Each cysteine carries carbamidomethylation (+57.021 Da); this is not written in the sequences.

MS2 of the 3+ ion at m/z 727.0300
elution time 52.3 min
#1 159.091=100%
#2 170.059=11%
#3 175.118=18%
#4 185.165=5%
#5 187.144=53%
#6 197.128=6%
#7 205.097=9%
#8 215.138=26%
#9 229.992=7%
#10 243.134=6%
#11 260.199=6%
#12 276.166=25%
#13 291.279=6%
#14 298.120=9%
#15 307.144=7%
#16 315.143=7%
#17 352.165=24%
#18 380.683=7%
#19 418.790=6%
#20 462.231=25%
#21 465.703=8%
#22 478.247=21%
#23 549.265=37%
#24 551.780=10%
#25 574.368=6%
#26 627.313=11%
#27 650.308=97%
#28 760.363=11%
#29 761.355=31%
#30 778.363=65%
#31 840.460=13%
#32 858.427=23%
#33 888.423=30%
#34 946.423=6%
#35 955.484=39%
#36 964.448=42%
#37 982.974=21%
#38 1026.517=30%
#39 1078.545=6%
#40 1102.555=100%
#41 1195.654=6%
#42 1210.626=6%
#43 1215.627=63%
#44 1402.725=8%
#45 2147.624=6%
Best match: TLGDRPSLFDLWQTSGETR
Reliability: moderate, 80%
Could also be: TLGDRPSLDFLWQTSGETR, very low, 15%
Peak assignments under the best match:
mz,ion
1102.555,b10
159.091,Imm-W
650.308,y6
778.363,y7
1215.627,b11
187.144,a2
964.448,y8
549.265,y5
215.138,b2
276.166,y2
462.231,y4
982.974,y17²⁺
175.118,y1
840.460,b8
760.363,y7-H2O
551.780,b10²⁺
315.143,internal WQ
380.683,y7-H2O²⁺
946.423,y8-H2O
197.128,b2-H2O

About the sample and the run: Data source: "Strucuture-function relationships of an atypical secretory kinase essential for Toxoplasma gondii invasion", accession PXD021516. Organism(s): Toxoplasma gondii GT1. Enzyme used for proteolysis: trypsin. Which instrument? Q Exactive Plus.